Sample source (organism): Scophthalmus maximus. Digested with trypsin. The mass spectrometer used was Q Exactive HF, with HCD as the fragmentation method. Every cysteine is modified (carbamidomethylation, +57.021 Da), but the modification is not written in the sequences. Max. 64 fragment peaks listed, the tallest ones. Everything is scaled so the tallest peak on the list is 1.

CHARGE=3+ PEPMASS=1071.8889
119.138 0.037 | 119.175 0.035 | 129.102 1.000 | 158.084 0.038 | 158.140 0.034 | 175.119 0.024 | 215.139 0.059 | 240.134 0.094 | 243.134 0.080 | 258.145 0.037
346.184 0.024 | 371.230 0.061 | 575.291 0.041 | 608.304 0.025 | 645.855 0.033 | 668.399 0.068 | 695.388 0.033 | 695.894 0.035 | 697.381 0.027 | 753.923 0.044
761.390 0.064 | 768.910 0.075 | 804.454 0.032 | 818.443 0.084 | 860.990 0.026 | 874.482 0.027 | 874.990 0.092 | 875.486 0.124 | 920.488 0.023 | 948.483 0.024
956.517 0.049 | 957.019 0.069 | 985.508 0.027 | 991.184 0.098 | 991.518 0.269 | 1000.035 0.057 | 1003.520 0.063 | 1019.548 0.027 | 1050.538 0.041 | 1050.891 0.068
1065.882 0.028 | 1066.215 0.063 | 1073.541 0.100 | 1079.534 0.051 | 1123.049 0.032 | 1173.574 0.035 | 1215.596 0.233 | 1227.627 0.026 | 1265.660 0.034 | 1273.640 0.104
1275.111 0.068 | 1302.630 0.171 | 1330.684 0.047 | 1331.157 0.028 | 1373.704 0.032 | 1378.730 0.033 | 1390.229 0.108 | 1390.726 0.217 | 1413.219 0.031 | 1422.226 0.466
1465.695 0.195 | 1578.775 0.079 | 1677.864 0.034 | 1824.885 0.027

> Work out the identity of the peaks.
y1 175.119 | y3 346.184 | y5 575.291 | y7 761.390 | y8 874.482 | y9 1003.520 | y11 1215.596 | y11^2 608.304 | y12 1302.630 | y13 1465.695 | y14 1578.775 | y15 1677.864 | y16 1824.885 | y19^2 1079.534 | y20^2 1123.049 | y21^2 1173.574 | y23^2 1273.640 | y25^2 1373.704 | y26^2 1422.226 | y26^3 948.483 | y27^3 991.184 | b2 243.134 | b3 371.230 | b6 668.399 | b12^2 645.855 | b13^2 695.388 | b14^2 768.910 | b15^2 818.443 | b16^2 874.990 | b17^2 956.517 | b18^2 1000.035 | y9-H2O 985.508 | y26-H2O^2 1413.219 | b18-NH3^2 991.518 | a2 215.139 | precursor-H2O^3 1065.882 | precursor-NH3^3 1066.215 | int(EK-H2O) 240.134 | int(EK) 258.145 | b13^2 isotope 695.894 | b16^2 isotope 875.486 | b17^2 isotope 957.019

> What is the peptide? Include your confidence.
1. LEKPSISLTSPHVM[+15.9949]VIYSPDEISVTQGNR: firm